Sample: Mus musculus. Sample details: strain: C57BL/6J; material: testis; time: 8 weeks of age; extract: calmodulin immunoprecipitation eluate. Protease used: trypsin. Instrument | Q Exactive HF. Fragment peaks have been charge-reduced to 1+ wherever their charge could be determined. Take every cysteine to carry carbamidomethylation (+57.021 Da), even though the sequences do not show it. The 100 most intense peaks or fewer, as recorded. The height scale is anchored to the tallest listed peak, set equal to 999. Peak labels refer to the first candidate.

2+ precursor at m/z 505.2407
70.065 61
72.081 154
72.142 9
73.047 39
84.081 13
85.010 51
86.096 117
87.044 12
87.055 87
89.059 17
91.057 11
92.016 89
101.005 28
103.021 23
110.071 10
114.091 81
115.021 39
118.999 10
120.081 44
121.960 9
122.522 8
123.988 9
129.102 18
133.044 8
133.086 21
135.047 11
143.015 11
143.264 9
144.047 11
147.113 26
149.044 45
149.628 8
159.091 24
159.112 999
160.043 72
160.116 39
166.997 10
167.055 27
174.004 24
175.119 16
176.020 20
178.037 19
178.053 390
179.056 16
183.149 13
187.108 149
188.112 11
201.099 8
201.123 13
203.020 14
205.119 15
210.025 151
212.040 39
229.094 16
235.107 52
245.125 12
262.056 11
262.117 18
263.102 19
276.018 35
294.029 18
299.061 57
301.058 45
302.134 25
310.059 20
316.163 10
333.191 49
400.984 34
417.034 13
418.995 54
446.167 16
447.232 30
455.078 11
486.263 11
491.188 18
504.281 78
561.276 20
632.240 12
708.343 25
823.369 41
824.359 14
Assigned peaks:
147.113: y1 +K
333.191: y2 +W
447.232: y3 +N
561.276: y4 +N
708.343: y5 +F
823.369: y6 +D
187.108: b2 +SV
302.134: b3 +D
129.102: y1-H2O
316.163: y2-NH3
159.112: a2
201.099: int(NN-CO)
229.094: int(NN)
235.107: int(DF-CO)
262.117: int(FN)
263.102: int(DF)
491.188: int(DFNN)
72.081: immonium V
84.081: immonium K-NH3
87.055: immonium N
120.081: immonium F
159.091: immonium W
160.116: a2 iso1
188.112: b2 iso1
Proposed sequence: SVDFNNWK, fairly confident
Mods: none; Monoisotopic mass: 1008.4665 Da; Precursor mass error: +0.3 ppm; Intensity explained: 48%; Bond coverage: 6 of 7; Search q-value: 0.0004; Taxon: Mus musculus